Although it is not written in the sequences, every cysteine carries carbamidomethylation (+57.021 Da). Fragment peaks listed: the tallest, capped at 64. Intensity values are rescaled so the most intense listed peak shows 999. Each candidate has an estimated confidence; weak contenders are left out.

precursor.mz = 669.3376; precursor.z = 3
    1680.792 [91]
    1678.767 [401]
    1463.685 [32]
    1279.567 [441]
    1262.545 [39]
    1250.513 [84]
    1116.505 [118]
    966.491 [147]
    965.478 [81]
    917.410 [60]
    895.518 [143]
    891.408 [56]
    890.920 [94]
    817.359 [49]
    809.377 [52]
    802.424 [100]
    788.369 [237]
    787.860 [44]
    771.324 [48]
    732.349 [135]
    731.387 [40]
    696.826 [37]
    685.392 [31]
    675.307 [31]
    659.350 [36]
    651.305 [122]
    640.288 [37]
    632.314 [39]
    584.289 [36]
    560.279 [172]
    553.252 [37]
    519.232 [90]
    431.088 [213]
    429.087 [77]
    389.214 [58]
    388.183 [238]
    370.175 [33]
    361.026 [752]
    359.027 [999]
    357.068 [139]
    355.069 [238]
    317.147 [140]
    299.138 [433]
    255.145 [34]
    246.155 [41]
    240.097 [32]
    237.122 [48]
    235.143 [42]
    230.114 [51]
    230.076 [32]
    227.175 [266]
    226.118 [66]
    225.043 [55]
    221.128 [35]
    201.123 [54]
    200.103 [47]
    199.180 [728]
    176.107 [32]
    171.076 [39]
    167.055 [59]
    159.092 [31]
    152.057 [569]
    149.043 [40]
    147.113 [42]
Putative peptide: ILSTQAIYAQEHFDNQK
Confidence: 99%
Close rivals: n/a
Modified residues: none
Chemical formula: C89H136N24O29
Backbone bonds with an ion: 10 of 16
Taxon: Caenorhabditis elegans
Measured neutral mass: 2004.991 Da
Assignments: 147.113: y1, 199.180: a2, 227.175: b2, 317.147: internal STQ, 388.183: internal STQA, 389.214: y3, 640.288: y10++, 651.305: y5, 696.826: y11++, 732.349: y12++, 787.860: y13-NH3++, 788.369: y6, 917.410: y7, 1116.505: y9, 1262.545: y10-NH3, 1279.567: y10, 1463.685: y12

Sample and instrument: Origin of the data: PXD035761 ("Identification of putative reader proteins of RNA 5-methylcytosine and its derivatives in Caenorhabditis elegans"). Derived from Caenorhabditis elegans. Recorded for this sample: material: whole worm lysate, RNA bait pulldown; time: gravid adult; medium: NGM plates with E. coli HB101. The protease here was trypsin. Instrument used: Q Exactive. These are deconvoluted peaks, so an ion of higher charge, the precursor included, can appear at its 1+ m/z.